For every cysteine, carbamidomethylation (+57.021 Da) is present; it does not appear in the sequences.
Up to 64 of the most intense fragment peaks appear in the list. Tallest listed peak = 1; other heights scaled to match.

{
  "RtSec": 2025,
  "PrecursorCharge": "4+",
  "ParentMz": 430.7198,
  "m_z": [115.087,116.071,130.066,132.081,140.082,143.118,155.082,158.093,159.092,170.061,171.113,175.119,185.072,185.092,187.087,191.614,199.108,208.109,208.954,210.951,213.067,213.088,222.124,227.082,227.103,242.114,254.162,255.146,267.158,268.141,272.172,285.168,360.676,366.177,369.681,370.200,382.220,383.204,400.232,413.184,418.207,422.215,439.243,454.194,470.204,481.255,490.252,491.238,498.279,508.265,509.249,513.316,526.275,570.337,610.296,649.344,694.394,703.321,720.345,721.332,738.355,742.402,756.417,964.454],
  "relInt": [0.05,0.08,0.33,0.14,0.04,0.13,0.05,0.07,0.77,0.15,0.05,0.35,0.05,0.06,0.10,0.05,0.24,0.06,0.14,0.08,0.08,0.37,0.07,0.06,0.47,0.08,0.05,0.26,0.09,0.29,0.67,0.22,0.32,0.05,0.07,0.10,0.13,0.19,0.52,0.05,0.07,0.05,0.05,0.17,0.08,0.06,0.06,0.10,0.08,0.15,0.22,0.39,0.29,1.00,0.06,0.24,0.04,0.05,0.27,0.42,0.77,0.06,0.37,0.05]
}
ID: QRPGSPDPEWGLQPR
How sure: 99%
Modified residues: none
Formula: C75H114N24O23
Monoisotopic mass: 1718.8489 Da
Precursor error: +0.7 ppm
Explained intensity: 82%
Precursor neutral mass: 1718.850 Da
Peak labels: 175.119 -> y1, 272.172 -> y2, 400.232 -> y3, 513.316 -> y4, 570.337 -> y5, 756.417 -> y6, 285.168 -> b2, 382.220 -> b3, 191.614 -> b3^2, 439.243 -> b4, 526.275 -> b5, 738.355 -> b7, 369.681 -> b7^2, 418.207 -> b8^2, 964.454 -> b9, 158.093 -> y1-NH3, 254.162 -> y2-H2O, 255.146 -> y2-NH3, 383.204 -> y3-NH3, 370.200 -> y6-NH3^2, 267.158 -> b2-H2O, 268.141 -> b2-NH3, 422.215 -> b4-NH3, 508.265 -> b5-H2O, 509.249 -> b5-NH3, 720.345 -> b7-H2O, 721.332 -> b7-NH3, 360.676 -> b7-H2O^2, 498.279 -> a5, 143.118 -> internal GL-CO, 155.082 -> internal PG, 171.113 -> internal GL, 185.092 -> internal SP, 199.108 -> internal PE-CO, 213.088 -> internal PD, 227.103 -> internal PE, 242.114 -> internal PGS, 413.184 -> internal PEW, 454.194 -> internal PGSPD, 470.204 -> internal PEWG, 159.092 -> immonium W

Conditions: The analysed material came from Homo sapiens. The digest was prepared with trypsin. Fragmented by HCD.